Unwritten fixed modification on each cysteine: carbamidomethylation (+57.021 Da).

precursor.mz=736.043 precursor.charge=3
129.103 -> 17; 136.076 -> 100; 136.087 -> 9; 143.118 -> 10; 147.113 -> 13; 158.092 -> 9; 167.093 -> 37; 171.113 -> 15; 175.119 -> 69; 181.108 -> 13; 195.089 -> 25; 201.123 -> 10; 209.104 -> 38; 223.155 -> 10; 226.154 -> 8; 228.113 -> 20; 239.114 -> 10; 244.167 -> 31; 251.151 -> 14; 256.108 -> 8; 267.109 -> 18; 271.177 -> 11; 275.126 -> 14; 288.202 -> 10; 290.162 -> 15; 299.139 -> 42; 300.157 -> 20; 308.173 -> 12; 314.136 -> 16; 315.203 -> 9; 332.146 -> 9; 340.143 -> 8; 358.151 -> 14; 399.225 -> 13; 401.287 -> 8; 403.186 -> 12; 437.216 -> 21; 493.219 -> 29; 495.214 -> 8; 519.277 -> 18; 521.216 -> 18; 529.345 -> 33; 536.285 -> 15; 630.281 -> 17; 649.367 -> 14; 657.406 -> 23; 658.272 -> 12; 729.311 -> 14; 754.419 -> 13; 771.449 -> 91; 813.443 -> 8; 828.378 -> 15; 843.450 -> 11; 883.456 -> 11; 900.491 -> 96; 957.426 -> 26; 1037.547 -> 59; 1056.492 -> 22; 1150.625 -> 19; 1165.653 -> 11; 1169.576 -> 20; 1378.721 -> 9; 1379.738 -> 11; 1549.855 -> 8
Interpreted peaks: 136.08 is Imm-Y, 143.12 is internal AV-CO, 158.09 is y1-NH3, 167.09 is internal GH-CO, 171.11 is internal AV, 175.12 is y1, 181.11 is internal HA-CO, 195.09 is internal GH, 209.10 is internal HA, 223.16 is internal LH-CO, 239.11 is internal HE-CO, 251.15 is internal LH, 267.11 is internal HE, 271.18 is y2-NH3, 275.13 is internal HH, 288.20 is y2, 299.14 is a2, 300.16 is internal AVE, 308.17 is internal HAV, 332.15 is internal GHH, 358.15 is internal YGH, 399.23 is internal AVEV, 401.29 is y3, 403.19 is internal GHHA, 437.22 is internal HAVE, 493.22 is a4, 519.28 is y9^2, 521.22 is b4, 529.35 is y5, 630.28 is a5, 657.41 is y6, 658.27 is b5, 729.31 is b6, 754.42 is y7-NH3, 771.45 is y7, 828.38 is b7, 843.45 is y15^2, 883.46 is y8-NH3, 900.49 is y8, 957.43 is b8, 1037.55 is y9, 1056.49 is b9, 1150.63 is y10, 1169.58 is b10
Best match: YYGHHAVEVLHENQGALLR (very strong)
Mods: none | Share of listed intensity explained: 81% | Bond coverage: 14 of 18 | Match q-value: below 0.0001 | Source protein: 3-deoxy-D-manno-octulosonic acid transferase (waaA, B4F0X9) | Location: 393-411 | Residues whose order the peaks leave open: Y1-H4, G15-A16

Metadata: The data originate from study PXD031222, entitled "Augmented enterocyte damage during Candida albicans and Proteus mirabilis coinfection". The study's record names Candida albicans and Proteus mirabilis HI4320. Experimental condition: strain: HI4320; medium: KBM cell culture medium; treatment: none (unconditioned medium); time: 5 h. Proteolysis was carried out with trypsin. Acquisition was done on Q Exactive HF.